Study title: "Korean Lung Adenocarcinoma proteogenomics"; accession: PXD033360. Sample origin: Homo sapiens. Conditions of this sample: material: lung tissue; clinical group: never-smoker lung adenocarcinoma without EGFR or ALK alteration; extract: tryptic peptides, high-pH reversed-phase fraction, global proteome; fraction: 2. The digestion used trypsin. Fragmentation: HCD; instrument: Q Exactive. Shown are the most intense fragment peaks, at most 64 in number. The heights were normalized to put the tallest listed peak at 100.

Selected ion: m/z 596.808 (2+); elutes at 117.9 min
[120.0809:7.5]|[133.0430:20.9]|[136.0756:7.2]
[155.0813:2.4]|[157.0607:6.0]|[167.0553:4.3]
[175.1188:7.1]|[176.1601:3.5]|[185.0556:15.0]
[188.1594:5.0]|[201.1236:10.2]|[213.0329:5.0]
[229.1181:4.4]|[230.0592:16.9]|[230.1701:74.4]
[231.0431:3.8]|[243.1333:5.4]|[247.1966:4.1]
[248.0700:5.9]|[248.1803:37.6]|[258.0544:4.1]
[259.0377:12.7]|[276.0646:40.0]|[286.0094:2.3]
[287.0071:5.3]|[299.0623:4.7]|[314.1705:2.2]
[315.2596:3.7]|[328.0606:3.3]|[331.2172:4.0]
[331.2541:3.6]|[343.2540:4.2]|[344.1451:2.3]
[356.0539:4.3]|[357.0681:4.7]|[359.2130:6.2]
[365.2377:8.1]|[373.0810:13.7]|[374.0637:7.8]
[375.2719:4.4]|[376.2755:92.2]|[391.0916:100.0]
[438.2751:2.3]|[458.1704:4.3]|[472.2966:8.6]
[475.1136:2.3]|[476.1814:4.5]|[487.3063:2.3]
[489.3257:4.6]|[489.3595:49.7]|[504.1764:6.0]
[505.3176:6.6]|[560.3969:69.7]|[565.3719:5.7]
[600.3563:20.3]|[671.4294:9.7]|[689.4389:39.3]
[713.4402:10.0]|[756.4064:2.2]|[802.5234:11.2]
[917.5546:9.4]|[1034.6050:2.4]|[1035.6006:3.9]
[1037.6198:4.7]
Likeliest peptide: C(cam)DDLEALK(tmt) (0.99)
Chemical formula: C47[13C]4H86N11[15N]O18S
Theoretical neutral mass: 1191.6008 Da
Explained intensity: 67%
From protein: Integrin beta-1 (ITGB1, P05556)
Protein positions: 64-71
Precursor neutral mass: 1191.601 Da
Stretches of unproven order: C1-D2
Interpreted peaks: y1 at 376.2755; y2 at 489.3595; y3 at 560.3969; y4 at 689.4389; y5 at 802.5234; y6 at 917.5546; b2 at 276.0646; b3 at 391.0916; b4 at 504.1764; y4-H2O at 671.4294; b2-H2O at 258.0544; b3-H2O at 373.0810; a1 at 133.0430; a2 at 248.0700; a4 at 476.1814; DL-CO internal at 201.1236; DL internal at 229.1181; LE internal at 243.1333; LEA internal at 314.1705; DDL internal at 344.1451; tag ion at 230.1701